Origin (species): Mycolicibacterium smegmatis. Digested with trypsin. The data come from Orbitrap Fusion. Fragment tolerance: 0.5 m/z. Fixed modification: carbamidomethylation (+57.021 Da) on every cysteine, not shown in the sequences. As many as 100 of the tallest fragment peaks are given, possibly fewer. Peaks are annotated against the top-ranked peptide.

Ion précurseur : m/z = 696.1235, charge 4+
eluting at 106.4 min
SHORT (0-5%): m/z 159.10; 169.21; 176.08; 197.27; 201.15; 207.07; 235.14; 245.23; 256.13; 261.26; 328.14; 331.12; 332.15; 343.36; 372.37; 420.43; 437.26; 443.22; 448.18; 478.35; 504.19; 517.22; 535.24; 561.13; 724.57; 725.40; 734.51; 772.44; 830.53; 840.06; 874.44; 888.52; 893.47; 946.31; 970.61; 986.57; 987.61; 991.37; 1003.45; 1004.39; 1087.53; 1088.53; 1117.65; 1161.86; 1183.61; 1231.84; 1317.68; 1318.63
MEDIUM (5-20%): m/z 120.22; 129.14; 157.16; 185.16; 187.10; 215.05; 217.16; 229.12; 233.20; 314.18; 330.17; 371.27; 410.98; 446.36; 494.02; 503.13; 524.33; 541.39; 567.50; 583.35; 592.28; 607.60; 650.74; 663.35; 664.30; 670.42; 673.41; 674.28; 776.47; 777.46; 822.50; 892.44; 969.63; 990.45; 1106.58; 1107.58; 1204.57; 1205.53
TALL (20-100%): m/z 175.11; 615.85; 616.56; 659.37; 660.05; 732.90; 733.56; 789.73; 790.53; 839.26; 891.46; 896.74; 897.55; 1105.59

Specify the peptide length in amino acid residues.
The peptide is 25 residues long.

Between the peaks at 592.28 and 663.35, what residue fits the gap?
gap=71.07; residue=alanine (A); residue mass=71.04

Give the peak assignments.
y1 +R 175.11
y4 +PIR 541.39
y8 986.57
y8^2 494.02
y9^2 +F 567.50
y10^2 +P 615.85
y13^2 +IFS 789.73
y14^2 +V 839.26
y15^2 +D 896.74
b4 478.35
b5 +G 535.24
b6 +G 592.28
b7 +A 663.35
b8 +L 776.47
b9 +D 891.46
b10 +V 990.45
b11 +D 1105.59
b12 +V 1204.57
b13^2 +I 659.37
y4-NH3 524.33
y7-NH3 822.50
y8-NH3 969.63
b9-NH3 874.44
b11-H2O 1087.53
y12^2 or b14^2 732.90
imm(F) 120.22
b7 isotope 664.30
b8 isotope 777.46
b9 isotope 892.44
y8-NH3 isotope 970.61
b10 isotope 991.37
b11 isotope 1106.58
b12 isotope 1205.53

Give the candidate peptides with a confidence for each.
  KSDFGGALDVDVIFSPFFNALPIRR (99%)

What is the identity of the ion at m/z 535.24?
The peak at m/z 535.24 is b5: the first 5 residues (KSDFG), charge 1+.

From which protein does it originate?
Glycolipid-binding domain-containing protein (MSMEI_6164, I7FUL5), residues 109 to 133 (shared; other genes: 1).

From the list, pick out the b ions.
b4, b5, b6, b7, b8, b9, b10, b11, b12 and b13.

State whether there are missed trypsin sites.
Number missed: 2, directly after K1 and R24.